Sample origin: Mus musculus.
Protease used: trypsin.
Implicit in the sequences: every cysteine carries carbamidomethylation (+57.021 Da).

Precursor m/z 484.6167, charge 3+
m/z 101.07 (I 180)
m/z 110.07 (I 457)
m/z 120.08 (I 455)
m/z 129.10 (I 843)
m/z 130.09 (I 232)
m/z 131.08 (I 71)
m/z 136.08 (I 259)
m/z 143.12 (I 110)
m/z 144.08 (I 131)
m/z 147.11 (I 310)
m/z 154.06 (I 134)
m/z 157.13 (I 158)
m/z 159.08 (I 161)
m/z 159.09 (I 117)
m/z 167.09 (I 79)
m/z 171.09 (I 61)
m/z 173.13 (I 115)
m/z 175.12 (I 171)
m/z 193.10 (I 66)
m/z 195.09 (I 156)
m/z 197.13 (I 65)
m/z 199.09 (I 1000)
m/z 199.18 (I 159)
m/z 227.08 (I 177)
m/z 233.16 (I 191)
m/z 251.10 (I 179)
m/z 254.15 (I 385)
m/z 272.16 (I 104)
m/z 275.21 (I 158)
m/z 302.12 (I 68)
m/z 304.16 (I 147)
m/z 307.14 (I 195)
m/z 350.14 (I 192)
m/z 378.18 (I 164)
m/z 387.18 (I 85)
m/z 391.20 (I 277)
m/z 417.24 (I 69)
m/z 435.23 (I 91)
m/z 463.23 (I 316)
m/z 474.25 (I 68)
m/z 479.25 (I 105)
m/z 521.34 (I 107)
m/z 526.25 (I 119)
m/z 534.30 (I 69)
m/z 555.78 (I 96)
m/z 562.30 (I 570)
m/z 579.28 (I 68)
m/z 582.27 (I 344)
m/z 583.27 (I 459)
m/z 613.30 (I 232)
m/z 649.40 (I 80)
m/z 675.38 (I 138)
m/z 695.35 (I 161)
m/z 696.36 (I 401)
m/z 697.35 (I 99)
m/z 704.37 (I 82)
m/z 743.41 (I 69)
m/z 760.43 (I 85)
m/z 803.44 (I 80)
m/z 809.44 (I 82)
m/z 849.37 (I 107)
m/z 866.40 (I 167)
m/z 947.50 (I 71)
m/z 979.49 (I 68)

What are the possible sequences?
(pyro)-QTHLVLQQFVKK 99%

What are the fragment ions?
- 147.11: y1
- 275.21: y2
- 521.34: y4
- 649.40: y5
- 350.14: b3
- 463.23: b4
- 562.30: b5
- 675.38: b6
- 803.44: b7
- 129.10: y1-H2O
- 130.09: y1-NH3
- 760.43: y6-NH3
- 534.30: a5
- 101.07: immonium Q
- 110.07: immonium H
- 120.08: immonium F

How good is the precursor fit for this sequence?
Compared with the calculated m/z (484.6172), the error amounts to -0.9 ppm.